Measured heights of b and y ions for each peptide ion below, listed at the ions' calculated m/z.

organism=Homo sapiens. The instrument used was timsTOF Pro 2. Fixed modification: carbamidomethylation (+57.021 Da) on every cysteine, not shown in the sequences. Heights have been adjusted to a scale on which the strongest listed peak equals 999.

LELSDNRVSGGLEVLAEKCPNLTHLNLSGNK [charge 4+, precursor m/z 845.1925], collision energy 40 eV
243.134; 303 [b2]
356.218; 293 [b3]
405.209; 262 [y4]
441.743; 596 [y8^2]
492.267; 974 [y9^2]
518.293; 151 [y5]
558.277; 166 [b5]
564.786; 424 [b11^2]
621.328; 585 [b12^2]
632.336; 373 [y6]
685.849; 762 [b13^2]
734.372; 833 [y13^2]
735.383; 368 [b14^2]
745.420; 288 [y7]
791.925; 414 [b15^2]
798.420; 479 [y14^2]
828.421; 646 [b7]
862.941; 752 [y15^2]
882.479; 242 [y8]
898.460; 999 [y16^2]
955.002; 504 [y17^2]
956.013; 464 [b18^2]
983.527; 166 [y9]
1014.521; 121 [b9]
1036.028; 535 [b19^2]
1069.057; 358 [y19^2]
1071.543; 166 [b10]
1084.554; 313 [b20^2]
1096.611; 293 [y10]
1125.599; 50 [y20^2]
1128.564; 328 [b11]
1141.576; 278 [b21^2]
1198.118; 272 [b22^2]
1241.648; 151 [b12]
1248.642; 424 [b23^2]
1307.707; 111 [y12]
1370.691; 146 [b13]
1373.713; 187 [b25^2]
1467.737; 409 [y13]
1653.881; 146 [b16]

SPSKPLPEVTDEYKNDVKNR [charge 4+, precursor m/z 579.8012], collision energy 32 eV
272.124; 366 [b3]
289.162; 366 [y2]
354.208; 457 [b7^2]
400.219; 258 [b4]
418.729; 316 [b8^2]
437.249; 294 [y7^2]
468.263; 466 [b9^2]
497.272; 271 [b5]
516.325; 999 [y4]
518.780; 466 [y8^2]
518.787; 430 [b10^2]
583.302; 294 [y9^2]
610.356; 380 [b6]
631.352; 212 [y5]
640.815; 638 [y10^2]
640.822; 339 [b12^2]
691.339; 479 [y11^2]
707.409; 271 [b7]
740.873; 484 [y12^2]
745.395; 475 [y6]
805.394; 461 [y13^2]
836.451; 583 [b8]
853.921; 434 [y14^2]
873.490; 230 [y7]
910.463; 443 [y15^2]
935.520; 154 [b9]
958.989; 244 [y16^2]
1023.037; 380 [y17^2]
1036.553; 163 [y8]
1036.567; 163 [b10]
1165.596; 240 [y9]
1280.623; 108 [y10]
1280.637; 249 [b12]
1381.671; 136 [y11]

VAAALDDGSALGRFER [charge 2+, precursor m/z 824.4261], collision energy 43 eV
313.187; 874 [b4]
426.271; 466 [b5]
451.230; 533 [y3]
656.325; 475 [b7]
664.353; 608 [y5]
848.474; 450 [y7]
871.416; 999 [b10]
992.527; 391 [y9]
1107.554; 466 [y10]
1197.622; 408 [b13]
1222.581; 416 [y11]
1473.733; 408 [b15]

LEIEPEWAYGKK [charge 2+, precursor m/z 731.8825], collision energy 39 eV
243.134; 584 [b2]
356.218; 556 [b3]
485.261; 481 [b4]
495.293; 801 [y4]
566.330; 792 [y5]
582.313; 481 [b5]
711.356; 368 [b6]
752.409; 782 [y6]
881.452; 302 [y7]
897.435; 386 [b7]
978.504; 999 [y8]
1107.547; 867 [y9]
1220.631; 792 [y10]

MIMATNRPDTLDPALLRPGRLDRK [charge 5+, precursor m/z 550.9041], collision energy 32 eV
245.132; 999 [b2]
421.254; 869 [y7^2]
499.304; 905 [y8^2]
531.325; 470 [y4]
647.907; 543 [y11^2]
687.426; 376 [y5]
696.433; 485 [y12^2]
728.850; 898 [b13^2]
753.947; 348 [y13^2]
810.489; 536 [y14^2]
841.500; 217 [y7]
915.454; 442 [b8]

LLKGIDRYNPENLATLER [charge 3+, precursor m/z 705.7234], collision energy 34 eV
355.270; 486 [b3]
412.292; 378 [b4]
518.293; 637 [y4]
521.780; 416 [y9^2]
525.376; 405 [b5]
537.309; 356 [b9^2]
589.330; 713 [y5]
640.403; 410 [b6]
650.356; 405 [b11^2]
702.414; 389 [y6]
707.378; 49 [b12^2]
738.384; 173 [y12^2]
763.920; 551 [b13^2]
795.897; 502 [y13^2]
799.438; 410 [b14^2]
816.457; 999 [y7]
852.439; 519 [y14^2]
880.950; 745 [y15^2]
944.997; 853 [y16^2]
945.500; 389 [y8]
971.026; 583 [b17^2]
1001.539; 723 [y17^2]
1042.553; 49 [y9]
1073.610; 221 [b9]
1156.596; 270 [y10]

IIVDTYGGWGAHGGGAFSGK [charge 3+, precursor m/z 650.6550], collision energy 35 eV
566.270; 645 [y12^2]
594.781; 63 [y13^2]
623.292; 974 [y14^2]
623.315; 259 [y7]
680.336; 563 [y8]
704.823; 613 [y15^2]
756.865; 487 [b16^2]
812.861; 297 [y17^2]
817.395; 531 [y9]
862.395; 196 [y18^2]
918.937; 999 [y19^2]
945.454; 234 [y11]

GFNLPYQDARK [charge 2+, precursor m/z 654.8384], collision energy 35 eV
205.097; 662 [b2]
319.140; 882 [b3]
374.251; 581 [y3]
432.224; 331 [b4]
489.278; 357 [y4]
617.337; 810 [y5]
692.340; 382 [b6]
780.400; 168 [y6]
820.399; 296 [b7]
877.453; 999 [y7]
935.426; 184 [b8]
990.537; 489 [y8]
1104.580; 321 [y9]

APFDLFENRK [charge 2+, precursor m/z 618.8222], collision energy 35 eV
303.214; 572 [y2]
316.166; 478 [b3]
417.257; 837 [y3]
431.193; 675 [b4]
544.277; 649 [b5]
546.299; 734 [y4]
693.368; 819 [y5]
806.452; 427 [y6]
820.388; 350 [b7]
921.479; 905 [y7]
1068.547; 999 [y8]
1090.532; 120 [b9]
1165.600; 546 [y9]

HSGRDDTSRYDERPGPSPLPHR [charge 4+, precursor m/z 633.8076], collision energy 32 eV
553.248; 616 [b5]
619.367; 503 [y5]
621.839; 695 [y11^2]
645.777; 999 [b11^2]
668.275; 408 [b6]
706.399; 256 [y6]
760.884; 471 [y13^2]
860.474; 631 [y8]
990.488; 536 [y17^2]

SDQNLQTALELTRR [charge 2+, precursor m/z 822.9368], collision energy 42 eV
545.352; 931 [y4]
558.252; 874 [b5]
686.310; 954 [b6]
959.563; 693 [y8]
1100.522; 386 [b10]
1200.706; 999 [y10]

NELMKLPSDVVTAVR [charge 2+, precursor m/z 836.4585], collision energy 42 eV
244.093; 398 [b2]
357.177; 999 [b3]
488.217; 512 [b4]
545.341; 461 [y5]
616.312; 449 [b5]
644.409; 487 [y6]
729.396; 942 [b6]
759.436; 316 [y7]
826.449; 354 [b7]
846.468; 531 [y8]
943.521; 986 [y9]
1028.508; 613 [b9]
1056.605; 576 [y10]
1127.577; 436 [b10]
1184.700; 221 [y11]
1315.740; 303 [y12]

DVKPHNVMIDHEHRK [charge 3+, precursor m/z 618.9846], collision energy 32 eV
353.691; 834 [y5^2]
395.714; 683 [b7^2]
440.250; 740 [b4]
440.273; 639 [y3]
569.315; 525 [y4]
577.309; 230 [b5]
582.801; 633 [y9^2]
639.822; 539 [y10^2]
706.374; 316 [y5]
708.340; 697 [b12^2]
708.352; 819 [y11^2]
756.878; 999 [y12^2]
790.421; 367 [b7]
820.926; 431 [y13^2]
821.401; 510 [y6]
921.461; 424 [b8]
934.485; 431 [y7]
1065.526; 345 [y8]
1164.594; 280 [y9]

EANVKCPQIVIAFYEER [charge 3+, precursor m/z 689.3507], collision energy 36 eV
315.130; 434 [b3]
414.198; 584 [b4]
433.204; 478 [y3]
464.221; 729 [b8^2]
520.763; 478 [b9^2]
570.298; 440 [b10^2]
596.267; 352 [y4]
626.840; 465 [b11^2]
702.324; 459 [b6]
743.336; 999 [y5]
762.879; 333 [y12^2]
814.373; 540 [y6]
881.945; 446 [b15^2]
927.435; 364 [b8]
927.457; 622 [y7]
1026.526; 283 [y8]
1040.519; 314 [b9]
1139.588; 377 [b10]
1139.609; 314 [y9]
1364.721; 547 [y11]